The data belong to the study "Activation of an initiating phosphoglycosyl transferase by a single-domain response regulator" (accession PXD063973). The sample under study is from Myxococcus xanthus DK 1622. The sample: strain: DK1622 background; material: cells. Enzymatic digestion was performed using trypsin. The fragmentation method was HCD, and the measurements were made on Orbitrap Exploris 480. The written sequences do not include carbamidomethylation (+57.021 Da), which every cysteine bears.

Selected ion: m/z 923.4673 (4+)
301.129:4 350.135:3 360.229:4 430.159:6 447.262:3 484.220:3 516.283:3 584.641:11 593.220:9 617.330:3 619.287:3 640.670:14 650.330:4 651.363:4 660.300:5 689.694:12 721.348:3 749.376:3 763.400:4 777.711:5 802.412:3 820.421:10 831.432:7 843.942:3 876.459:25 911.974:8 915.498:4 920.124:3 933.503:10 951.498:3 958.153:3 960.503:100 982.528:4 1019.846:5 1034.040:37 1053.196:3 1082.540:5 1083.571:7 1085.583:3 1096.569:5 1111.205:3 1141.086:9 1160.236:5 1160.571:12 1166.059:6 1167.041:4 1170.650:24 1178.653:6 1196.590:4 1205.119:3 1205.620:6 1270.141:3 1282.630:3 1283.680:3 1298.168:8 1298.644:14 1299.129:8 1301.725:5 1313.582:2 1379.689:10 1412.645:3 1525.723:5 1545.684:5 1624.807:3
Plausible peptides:
- VIFSSTGGAIYGEQDVFPAPESHPTRPISPYGVSK (secure)
Modifications: none
Molecular formula: C168H252N42O52
Calculated mass: 3689.8366 Da
Precursor error: +1.0 ppm
Intensity explained: 71%
Taxon: Myxococcus xanthus
Order not shown by the fragments: V1-I2, T6-G8, G12-E13, P20-E21, S22-H23, P24-K35
Marked peaks:
y18²⁺: 960.50
y19²⁺: 1034.04
y16²⁺: 876.46
y18³⁺: 640.67
y33³⁺ isotope: 1160.57
y19³⁺: 689.69
y16³⁺: 584.64
b10: 933.50
b9: 820.42
y25²⁺: 1379.69
y21²⁺: 1141.09
y17²⁺: 911.97
y20²⁺: 1083.57
internal GEQD: 430.16
y22²⁺ isotope: 1205.62
y33³⁺: 1160.24
b11: 1096.57
b15: 1525.72
y12: 1301.73
b3: 360.23
b10-H2O: 915.50
y12²⁺: 651.36
y14²⁺: 763.40
y22-NH3²⁺: 1196.59
y22²⁺: 1205.12
y18-H2O²⁺: 951.50
y30³⁺: 1053.20
b13: 1282.63
y25³⁺: 920.12
internal YGE: 350.14
b8: 749.38
b4: 447.26
y32³⁺: 1111.21
b5-H2O: 516.28
internal PAPESH: 619.29
b16: 1624.81
b9-H2O: 802.41
b6-H2O: 617.33